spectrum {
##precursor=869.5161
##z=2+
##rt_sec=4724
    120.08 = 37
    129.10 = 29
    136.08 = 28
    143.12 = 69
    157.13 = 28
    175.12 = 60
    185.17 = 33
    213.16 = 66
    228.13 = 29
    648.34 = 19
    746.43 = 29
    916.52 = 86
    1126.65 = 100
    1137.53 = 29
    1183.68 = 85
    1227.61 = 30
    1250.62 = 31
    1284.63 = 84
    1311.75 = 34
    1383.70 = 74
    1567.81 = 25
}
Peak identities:
ion	m/z
y1 +R	175.12
y7	746.43
y9 +GI	916.52
y11 +PI	1126.65
y12 +G	1183.68
y14 +GA	1311.75
b2 +VL	213.16
a2	185.17
Candidates, best first: {"VLITGAGPIGIVTAQTAR": "90%"}
PTMs: none
Chemical formula: C77H136N22O23
Calculated mass: 1737.0149 Da
Mass error: +1.6 ppm
Matched intensity: 49%
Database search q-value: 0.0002
Measured neutral mass: 1737.018 Da

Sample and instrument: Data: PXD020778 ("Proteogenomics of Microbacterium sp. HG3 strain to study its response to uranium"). Species sampled: Microbacterium sp. Protein digestion was performed with trypsin. Note that the instrument was Q Exactive HF.